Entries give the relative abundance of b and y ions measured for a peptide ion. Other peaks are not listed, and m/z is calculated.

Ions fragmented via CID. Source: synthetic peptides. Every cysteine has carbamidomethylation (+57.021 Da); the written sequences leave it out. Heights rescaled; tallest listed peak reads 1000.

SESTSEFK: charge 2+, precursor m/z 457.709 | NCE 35
698.336:1000 <y6>
217.082:391 <b2>
611.304:92 <y5>
294.181:80 <y2>
304.114:46 <b3>
510.256:46 <y4>
147.113:23 <y1>
405.162:23 <b4>
414.193:23 <y7 2+>
621.236:23 <b6>
768.305:23 <b7>

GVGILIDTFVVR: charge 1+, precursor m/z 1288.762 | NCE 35
621.372:1000 <y5>
1132.672:80 <y10>
962.567:50 <y8>
520.324:40 <y4>
736.399:40 <y6>
1015.582:30 <b10>
1114.651:30 <b11>
916.514:20 <b9>
1075.651:20 <y9>
1231.741:20 <y11>
668.398:10 <b7>

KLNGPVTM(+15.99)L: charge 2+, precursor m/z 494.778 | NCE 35
609.372:1000 <b6>
380.185:920 <y3>
429.231:590 <b8 2+>
710.420:520 <b7>
857.455:500 <b8>
633.328:400 <y6>
279.137:350 <y2>
356.229:250 <b3>
747.371:200 <y7>
576.306:140 <y5>
242.186:90 <b2>
413.251:90 <b4>
479.253:30 <y4>
510.303:20 <b5>
860.455:20 <y8>

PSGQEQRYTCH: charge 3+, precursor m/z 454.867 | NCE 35
633.270:1000 <y10 2+>
589.754:580 <y9 2+>
432.693:340 <y6 2+>
417.155:210 <y3>
604.262:130 <b10 2+>
156.077:110 <y1>
242.114:90 <b3>
499.215:80 <b5>
497.214:70 <y7 2+>
185.092:50 <b2>
580.218:50 <y4>
316.107:30 <y2>
370.172:30 <b4>
392.191:30 <b7 2+>
524.246:30 <b9 2+>
561.243:30 <y8 2+>
368.663:20 <y5 2+>
473.723:20 <b8 2+>
864.378:20 <y6>
290.613:10 <y4 2+>
736.320:10 <y5>

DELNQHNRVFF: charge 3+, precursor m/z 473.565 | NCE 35
587.809:1000 <y9 2+>
531.267:404 <y8 2+>
245.077:340 <b2>
627.305:213 <b10 2+>
166.086:64 <y1>
313.155:64 <y2>
410.217:64 <y6 2+>
553.771:64 <b9 2+>
652.331:64 <y10 2+>
358.161:43 <b3>
412.223:43 <y3>
682.367:43 <y5>

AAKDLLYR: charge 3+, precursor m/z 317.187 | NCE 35
338.182:1000 <y2>
306.689:420 <b6 2+>
404.240:270 <y6 2+>
499.287:220 <b5>
439.758:140 <y7 2+>
451.266:80 <y3>
226.137:70 <y3 2+>
143.081:30 <b2>
169.595:30 <y2 2+>
175.119:20 <y1>
250.147:20 <b5 2+>
386.203:20 <b4>
340.192:10 <y5 2+>
612.372:10 <b6>